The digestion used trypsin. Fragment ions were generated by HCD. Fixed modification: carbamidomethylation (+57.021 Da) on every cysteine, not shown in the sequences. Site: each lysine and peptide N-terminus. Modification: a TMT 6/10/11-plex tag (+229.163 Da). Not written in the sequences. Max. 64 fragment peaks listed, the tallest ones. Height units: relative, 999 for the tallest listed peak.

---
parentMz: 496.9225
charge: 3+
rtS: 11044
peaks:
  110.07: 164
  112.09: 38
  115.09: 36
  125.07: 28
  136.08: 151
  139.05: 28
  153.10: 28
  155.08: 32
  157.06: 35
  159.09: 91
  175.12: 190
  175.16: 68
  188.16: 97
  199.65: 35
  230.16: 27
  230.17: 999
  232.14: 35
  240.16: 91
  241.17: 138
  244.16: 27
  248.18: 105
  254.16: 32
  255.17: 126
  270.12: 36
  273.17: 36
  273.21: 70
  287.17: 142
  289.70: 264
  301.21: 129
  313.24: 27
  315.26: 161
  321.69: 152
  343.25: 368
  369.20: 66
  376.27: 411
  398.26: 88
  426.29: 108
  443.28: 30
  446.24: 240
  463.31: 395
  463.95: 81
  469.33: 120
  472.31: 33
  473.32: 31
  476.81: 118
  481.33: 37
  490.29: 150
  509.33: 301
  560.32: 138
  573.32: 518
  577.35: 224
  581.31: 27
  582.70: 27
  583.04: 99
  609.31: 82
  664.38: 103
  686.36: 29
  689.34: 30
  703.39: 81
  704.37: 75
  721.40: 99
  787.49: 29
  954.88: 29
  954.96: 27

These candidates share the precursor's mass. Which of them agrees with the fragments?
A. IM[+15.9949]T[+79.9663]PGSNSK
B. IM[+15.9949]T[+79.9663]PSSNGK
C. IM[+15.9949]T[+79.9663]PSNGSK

Candidate A. b and y ion matches: 7 for A, 4 for B and 5 for C.

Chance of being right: 99%
Ion assignments: 230.17 -> intact tag, 573.32 -> b3-H3PO4, 376.27 -> y1, 463.31 -> y2, 343.25 -> b1, 577.35 -> y3, 315.26 -> a1, 490.29 -> b2, 560.32 -> y3-NH3, 426.29 -> b2-CH4SO, 664.38 -> y4, 721.40 -> y5, 703.39 -> y5-H2O, 704.37 -> y5-NH3